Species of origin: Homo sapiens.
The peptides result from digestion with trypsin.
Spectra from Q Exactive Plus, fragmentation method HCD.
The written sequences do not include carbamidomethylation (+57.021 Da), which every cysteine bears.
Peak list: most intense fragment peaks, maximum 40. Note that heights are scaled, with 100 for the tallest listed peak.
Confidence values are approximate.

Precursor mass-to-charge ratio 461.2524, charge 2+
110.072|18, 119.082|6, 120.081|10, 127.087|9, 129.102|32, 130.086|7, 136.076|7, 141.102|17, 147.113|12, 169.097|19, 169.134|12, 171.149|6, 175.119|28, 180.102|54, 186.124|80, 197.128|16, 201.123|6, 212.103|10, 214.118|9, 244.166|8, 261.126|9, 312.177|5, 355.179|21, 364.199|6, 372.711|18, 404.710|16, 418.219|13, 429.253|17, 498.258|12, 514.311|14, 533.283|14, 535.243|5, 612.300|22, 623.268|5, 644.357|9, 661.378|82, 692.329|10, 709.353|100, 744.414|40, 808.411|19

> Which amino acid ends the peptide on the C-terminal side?
Lysine, symbol K.

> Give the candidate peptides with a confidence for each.
IM(ox)FNRPK (99%)

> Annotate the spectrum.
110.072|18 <?>, 119.082|6 <?>, 120.081|10 <Imm-F>, 127.087|9 <?>, 129.102|32 <y1-H2O>, 130.086|7 <y1-NH3>, 136.076|7 <?>, 141.102|17 <?>, 147.113|12 <y1>, 169.097|19 <?>, 169.134|12 <?>, 171.149|6 <?>, 175.119|28 <?>, 180.102|54 <?>, 186.124|80 <?>, 197.128|16 <b2-CH4SO>, 201.123|6 <?>, 212.103|10 <?>, 214.118|9 <?>, 244.166|8 <y2>, 261.126|9 <b2>, 312.177|5 <?>, 355.179|21 <?>, 364.199|6 <?>, 372.711|18 <y6-CH4SO++>, 404.710|16 <y6++>, 418.219|13 <int(FNR)>, 429.253|17 <p-CH4SO++>, 498.258|12 <?>, 514.311|14 <y4>, 533.283|14 <?>, 535.243|5 <?>, 612.300|22 <?>, 623.268|5 <?>, 644.357|9 <y5-NH3>, 661.378|82 <y5>, 692.329|10 <?>, 709.353|100 <?>, 744.414|40 <y6-CH4SO>, 808.411|19 <y6>

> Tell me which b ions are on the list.
b2.

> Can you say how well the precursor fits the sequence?
The calculated m/z equals 461.2524; accordingly, the error equals 0.0 ppm.